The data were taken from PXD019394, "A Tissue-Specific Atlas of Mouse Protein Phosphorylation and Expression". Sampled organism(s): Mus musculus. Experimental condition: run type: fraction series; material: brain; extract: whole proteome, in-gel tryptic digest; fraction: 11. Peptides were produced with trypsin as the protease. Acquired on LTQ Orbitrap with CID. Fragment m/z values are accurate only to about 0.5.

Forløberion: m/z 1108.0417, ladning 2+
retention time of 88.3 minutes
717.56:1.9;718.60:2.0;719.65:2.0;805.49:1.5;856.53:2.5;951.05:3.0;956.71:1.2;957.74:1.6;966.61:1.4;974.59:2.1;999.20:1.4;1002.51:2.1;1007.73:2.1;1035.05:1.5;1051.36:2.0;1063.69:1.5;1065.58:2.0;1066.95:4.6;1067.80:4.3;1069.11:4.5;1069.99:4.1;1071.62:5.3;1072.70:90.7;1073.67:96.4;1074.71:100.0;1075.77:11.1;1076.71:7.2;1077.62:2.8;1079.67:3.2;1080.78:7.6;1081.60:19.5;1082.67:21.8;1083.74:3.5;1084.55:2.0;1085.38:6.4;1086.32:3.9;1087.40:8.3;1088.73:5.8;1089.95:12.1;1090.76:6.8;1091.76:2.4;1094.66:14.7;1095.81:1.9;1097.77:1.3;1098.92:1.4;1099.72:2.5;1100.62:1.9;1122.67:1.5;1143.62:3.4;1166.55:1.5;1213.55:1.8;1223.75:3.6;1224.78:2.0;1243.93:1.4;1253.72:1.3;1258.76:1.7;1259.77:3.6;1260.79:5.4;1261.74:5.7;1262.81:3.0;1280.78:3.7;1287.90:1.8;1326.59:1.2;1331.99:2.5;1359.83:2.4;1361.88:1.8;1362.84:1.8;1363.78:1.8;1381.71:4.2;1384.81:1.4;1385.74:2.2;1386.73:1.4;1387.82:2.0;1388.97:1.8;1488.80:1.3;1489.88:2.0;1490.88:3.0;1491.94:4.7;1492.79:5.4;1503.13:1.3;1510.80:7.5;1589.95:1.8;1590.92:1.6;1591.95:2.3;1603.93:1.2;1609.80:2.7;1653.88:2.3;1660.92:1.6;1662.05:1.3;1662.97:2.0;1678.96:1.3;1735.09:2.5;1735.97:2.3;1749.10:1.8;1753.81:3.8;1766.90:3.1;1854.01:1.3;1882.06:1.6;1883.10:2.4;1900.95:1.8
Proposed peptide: NSLFGSVETWPWQVLSTGGK plus a sodium ion in place of a proton (+21.982 Da), site not determined - good
Protein: Heme-binding protein 1 (Hebp1, Q9R257) | Taxon: Mus musculus | Precursor neutral mass: 2214.069 Da
Peak labels:
- 856.53: b8
- 951.05: y17++
- 1007.73: y18++
- 1072.70: y10
- 1143.62: b10
- 1359.83: y12
- 1492.79: y13-H2O
- 1510.80: y13
- 1609.80: y14
- 1653.88: b14
- 1753.81: y16
- 1766.90: b15